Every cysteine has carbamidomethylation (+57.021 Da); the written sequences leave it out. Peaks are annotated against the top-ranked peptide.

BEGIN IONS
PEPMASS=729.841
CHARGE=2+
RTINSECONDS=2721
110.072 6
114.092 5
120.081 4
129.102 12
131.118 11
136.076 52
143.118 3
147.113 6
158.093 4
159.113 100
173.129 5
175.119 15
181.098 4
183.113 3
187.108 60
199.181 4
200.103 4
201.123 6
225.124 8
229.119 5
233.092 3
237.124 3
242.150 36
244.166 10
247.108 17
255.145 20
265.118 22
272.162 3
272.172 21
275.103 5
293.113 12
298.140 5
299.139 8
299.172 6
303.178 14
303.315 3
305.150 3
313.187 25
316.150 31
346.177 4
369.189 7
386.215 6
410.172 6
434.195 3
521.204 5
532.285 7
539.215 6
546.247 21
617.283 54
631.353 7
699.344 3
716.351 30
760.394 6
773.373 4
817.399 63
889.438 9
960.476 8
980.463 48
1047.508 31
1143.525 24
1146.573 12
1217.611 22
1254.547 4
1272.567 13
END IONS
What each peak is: 175.12 y1, 272.17 y2, 386.22 y3, 546.25 y4, 617.28 y5, 716.35 y6, 817.40 y7, 980.46 y8, 1143.53 y9, 1272.57 y10, 187.11 b2, 316.15 b3, 158.09 y1-NH3, 255.15 y2-NH3, 369.19 y3-NH3, 1254.55 y10-H2O, 298.14 b3-H2O, 159.11 a2, 173.13 internal TV-CO, 183.11 internal TV-H2O, 201.12 internal TV, 229.12 internal VE, 237.12 internal YT-CO, 247.11 internal YT-H2O, 265.12 internal YT, 272.16 internal TVA, 275.10 internal EY-H2O, 293.11 internal EY, 136.08 imm(Y)
ID: SVEYYTVACNPR
Est. probability: 99%
Alternatives: none
PTMs: only the fixed ones
Formula: C63H95N17O21S
Monoisotopic mass: 1457.6609 Da
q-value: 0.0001
Order taken from the database: S1-V2

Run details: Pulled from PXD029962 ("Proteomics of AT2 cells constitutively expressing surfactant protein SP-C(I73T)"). The sample derives from Mus musculus. Recorded for this sample: strain: C57BL/6J; material: isolated lung alveolar type 2 cells; genotype: wild type (WT/CreERT). Digested with trypsin. The mass spectrometer used was Q Exactive HF, with HCD as the fragmentation method.